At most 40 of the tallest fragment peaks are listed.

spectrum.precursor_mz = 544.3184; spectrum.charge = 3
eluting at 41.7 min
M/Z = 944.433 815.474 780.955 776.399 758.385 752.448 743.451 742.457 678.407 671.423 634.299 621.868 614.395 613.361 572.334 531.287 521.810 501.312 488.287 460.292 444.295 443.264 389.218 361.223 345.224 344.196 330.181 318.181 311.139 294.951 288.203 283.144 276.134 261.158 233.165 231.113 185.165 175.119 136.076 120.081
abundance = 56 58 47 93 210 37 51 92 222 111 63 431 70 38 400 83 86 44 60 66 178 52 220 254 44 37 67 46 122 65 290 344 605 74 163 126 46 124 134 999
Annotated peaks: 175.119 y1 +R; 345.224 y3 +VA; 444.295 y4 +V; 614.395 y6 +GI; 815.474 y9 +GGS; 521.810 y11++ +AR; 572.334 y12++ +T; 621.868 y13++ +V; 678.407 y14++ +L; 276.134 b3 +AGF; 389.218 b4 +L; 488.287 b5 +V; 613.361 y13-NH3++; 361.223 a4; 460.292 a5; 233.165 internal FL-CO; 261.158 internal FL; 318.181 internal GFL; 120.081 imm. F
Leading candidate: AGFLVTARGGSGIVVAR
Estimated confidence: firm
Mods: none
Formula: C72H123N23O20
Backbone bonds with an ion: 9 of 16
Source protein: SH3 domain-containing YSC84-like protein 1 (SH3YL1, Q96HL8)
Organism: Homo sapiens
Observed mass: 1629.933 Da

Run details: The sample originates from Homo sapiens. The proteins were cleaved with trypsin. The method of fragmentation was HCD.